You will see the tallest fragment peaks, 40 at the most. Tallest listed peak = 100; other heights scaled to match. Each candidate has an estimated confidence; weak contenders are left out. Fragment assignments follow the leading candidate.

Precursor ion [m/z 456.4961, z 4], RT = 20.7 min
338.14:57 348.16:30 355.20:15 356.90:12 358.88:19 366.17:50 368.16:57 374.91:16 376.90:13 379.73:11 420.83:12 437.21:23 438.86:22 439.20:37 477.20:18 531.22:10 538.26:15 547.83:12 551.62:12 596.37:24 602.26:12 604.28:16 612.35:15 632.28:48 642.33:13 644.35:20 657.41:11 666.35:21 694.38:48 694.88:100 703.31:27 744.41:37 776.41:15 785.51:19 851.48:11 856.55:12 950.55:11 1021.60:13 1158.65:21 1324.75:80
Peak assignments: 338.14 y3+; 437.21 y4+; 538.26 y5+; 666.35 y6+; 950.55 y8+; 1021.60 y9+; 1158.65 y10+; 644.35 y11++; 694.88 y12++; 776.41 y13++; 551.62 y14+++; 612.35 y11-CH4SO++; 1324.75 y12-CH4SO+; 744.41 y13-CH4SO++; 348.16 internal TYT-H2O; 366.17 internal TYT; 368.16 internal TEH; 439.20 internal TEHA; 531.22 internal YTEH
Call: AVTYTEHAKRKTVTAM(+15.99) (0.99)
Molecular formula: C78H131N23O25S | Error: +8.0 ppm

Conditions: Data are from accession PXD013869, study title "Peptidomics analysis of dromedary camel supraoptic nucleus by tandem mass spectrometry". Species: Camelus dromedarius. Sample conditions: run type: fraction series; material: supraoptic nucleus; setting: winter; extract: aqueous 2,5-dihydroxybenzoic acid extract, C18 HPLC fraction. Peptides analyzed as is, no protease digest. For these measurements the instrument was impact HD.